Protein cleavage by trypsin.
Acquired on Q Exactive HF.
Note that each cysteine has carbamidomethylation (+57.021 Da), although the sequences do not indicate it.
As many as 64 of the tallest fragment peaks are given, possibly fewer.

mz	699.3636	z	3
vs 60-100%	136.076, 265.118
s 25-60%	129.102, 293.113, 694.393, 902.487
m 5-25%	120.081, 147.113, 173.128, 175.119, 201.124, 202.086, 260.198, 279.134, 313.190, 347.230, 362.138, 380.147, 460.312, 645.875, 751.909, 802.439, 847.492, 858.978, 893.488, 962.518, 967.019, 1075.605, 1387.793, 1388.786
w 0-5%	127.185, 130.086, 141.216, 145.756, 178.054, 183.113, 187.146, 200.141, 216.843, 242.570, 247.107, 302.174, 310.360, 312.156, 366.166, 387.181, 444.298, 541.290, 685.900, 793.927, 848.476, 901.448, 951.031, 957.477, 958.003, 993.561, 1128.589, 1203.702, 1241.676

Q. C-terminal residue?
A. K, lysine.

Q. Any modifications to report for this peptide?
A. Nope.

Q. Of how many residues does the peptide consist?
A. 19 residues long.

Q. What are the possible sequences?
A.
- YESLTDPSKLDSGKDLSIK | 99%

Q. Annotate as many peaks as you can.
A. 129.10 y_1-H2O, 130.09 y_1-NH3, 136.08 Imm-Y, 147.11 y_1, 173.13 internal SL-CO, 183.11 internal SL-H2O, 201.12 internal SL, 260.20 y_2, 265.12 a_2, 293.11 b_2, 302.17 internal SLT, 313.19 internal PSK, 347.23 y_3, 362.14 b_3-H2O, 380.15 b_3, 460.31 y_4, 645.88 y_12 2+, 694.39 y_13 2+, 751.91 y_14 2+, 793.93 y_15-NH3 2+, 802.44 y_15 2+, 847.49 y_8, 858.98 y_16 2+, 893.49 y_17-H2O 2+, 902.49 y_17 2+, 958.00 y_18-H2O 2+, 962.52 y_9, 967.02 y_18 2+, 1075.61 y_10, 1203.70 y_11, 1387.79 y_13, 1388.79 y_13 iso1

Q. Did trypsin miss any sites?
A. The sequence shows 2: after K9 and K14.

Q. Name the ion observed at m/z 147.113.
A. The annotation at m/z 147.113 is y_1, which stands for the last residue (K), charge 1+.